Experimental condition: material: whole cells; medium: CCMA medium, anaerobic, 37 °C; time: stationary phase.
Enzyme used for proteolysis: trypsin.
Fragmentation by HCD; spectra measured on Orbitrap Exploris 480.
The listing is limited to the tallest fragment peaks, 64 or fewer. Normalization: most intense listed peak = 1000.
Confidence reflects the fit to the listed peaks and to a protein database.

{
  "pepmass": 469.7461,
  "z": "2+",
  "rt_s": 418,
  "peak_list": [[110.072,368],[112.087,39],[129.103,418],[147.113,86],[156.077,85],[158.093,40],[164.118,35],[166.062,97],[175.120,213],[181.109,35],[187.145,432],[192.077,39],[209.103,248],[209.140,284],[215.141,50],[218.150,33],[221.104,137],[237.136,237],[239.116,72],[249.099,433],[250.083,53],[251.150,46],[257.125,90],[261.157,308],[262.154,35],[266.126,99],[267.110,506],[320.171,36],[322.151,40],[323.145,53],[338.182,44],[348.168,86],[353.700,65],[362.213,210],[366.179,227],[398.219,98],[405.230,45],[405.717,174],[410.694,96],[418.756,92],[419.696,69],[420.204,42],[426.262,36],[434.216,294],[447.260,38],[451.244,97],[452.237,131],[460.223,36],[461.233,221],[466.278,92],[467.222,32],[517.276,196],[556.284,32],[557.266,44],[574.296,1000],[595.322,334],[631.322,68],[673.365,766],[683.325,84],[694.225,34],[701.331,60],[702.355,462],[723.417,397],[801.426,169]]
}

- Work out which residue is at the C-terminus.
  Arginine (R)

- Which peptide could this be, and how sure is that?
  HVAGGENVR
Conf.: confident, 99%

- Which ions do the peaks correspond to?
  175.12 y1, 517.28 y4, 574.30 y5, 631.32 y6, 702.36 y7, 801.43 y8, 237.14 b2, 158.09 y1-NH3, 556.28 y5-H2O, 557.27 y5-NH3, 209.14 a2, 461.23 precursor-NH3++, 110.07 immonium H, 112.09 immonium R-NH3

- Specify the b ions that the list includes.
  b2.

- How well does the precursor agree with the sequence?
  The theoretical value, m/z 469.7438, yields a relative error of +5.0 ppm.